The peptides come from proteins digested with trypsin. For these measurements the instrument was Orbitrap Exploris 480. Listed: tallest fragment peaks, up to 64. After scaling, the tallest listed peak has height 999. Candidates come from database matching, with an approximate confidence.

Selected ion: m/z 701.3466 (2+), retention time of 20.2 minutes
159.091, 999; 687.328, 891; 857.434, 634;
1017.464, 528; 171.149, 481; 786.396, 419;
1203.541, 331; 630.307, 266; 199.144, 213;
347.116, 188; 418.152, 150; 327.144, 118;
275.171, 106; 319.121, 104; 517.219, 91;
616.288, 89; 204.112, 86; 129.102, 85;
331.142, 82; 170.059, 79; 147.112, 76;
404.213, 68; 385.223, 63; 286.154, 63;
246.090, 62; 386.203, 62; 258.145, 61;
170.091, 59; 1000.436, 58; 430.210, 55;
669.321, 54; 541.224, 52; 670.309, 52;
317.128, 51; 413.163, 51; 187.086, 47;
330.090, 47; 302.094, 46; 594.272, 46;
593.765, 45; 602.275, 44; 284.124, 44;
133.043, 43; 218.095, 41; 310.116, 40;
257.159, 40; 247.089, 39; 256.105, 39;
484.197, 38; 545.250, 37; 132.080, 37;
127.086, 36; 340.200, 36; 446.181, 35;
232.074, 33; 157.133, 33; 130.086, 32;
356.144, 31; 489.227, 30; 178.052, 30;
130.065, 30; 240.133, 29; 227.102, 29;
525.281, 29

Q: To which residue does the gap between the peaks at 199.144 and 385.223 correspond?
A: The separation is 186.079, consistent with tryptophan (W) at residue mass 186.079.

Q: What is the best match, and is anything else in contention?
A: VVWC[Carbamidomethyl]AVGPEEQK [99%]

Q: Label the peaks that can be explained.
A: y1 at 147.112 | y2 at 275.171 | y3 at 404.213 | y5 at 630.307 | y6 at 687.328 | y7 at 786.396 | y8 at 857.434 | y9 at 1017.464 | y10 at 1203.541 | y10++ at 602.275 | b2 at 199.144 | b3 at 385.223 | b4 at 545.250 | b5 at 616.288 | y1-H2O at 129.102 | y1-NH3 at 130.086 | y2-H2O at 257.159 | y2-NH3 at 258.145 | y3-H2O at 386.203 | y6-H2O at 669.321 | y9-NH3 at 1000.436 | y10-NH3++ at 593.765 | a2 at 171.149 | int(PE) at 227.102 | int(C[Carbamidomethyl]A) at 232.074 | int(GPE) at 284.124 | int(VW) at 286.154 | int(WC[Carbamidomethyl]-CO) at 319.121 | int(C[Carbamidomethyl]AV) at 331.142 | int(WC[Carbamidomethyl]) at 347.116 | int(PEE) at 356.144 | int(GPEE) at 413.163 | int(WC[Carbamidomethyl]A) at 418.152 | int(VWC[Carbamidomethyl]) at 446.181 | int(VWC[Carbamidomethyl]A) at 517.219 | immonium C(cam) at 133.043 | immonium W at 159.091

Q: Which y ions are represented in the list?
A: y1, y2, y3, y5, y6, y7, y8, y9 and y10.

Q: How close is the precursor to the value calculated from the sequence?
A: The m/z should be 701.3452 in theory, so the error is +2.0 ppm.

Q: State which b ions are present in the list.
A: b2, b3, b4 and b5.

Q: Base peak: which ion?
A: m/z 159.091 = immonium W; the immonium ion of tryptophan.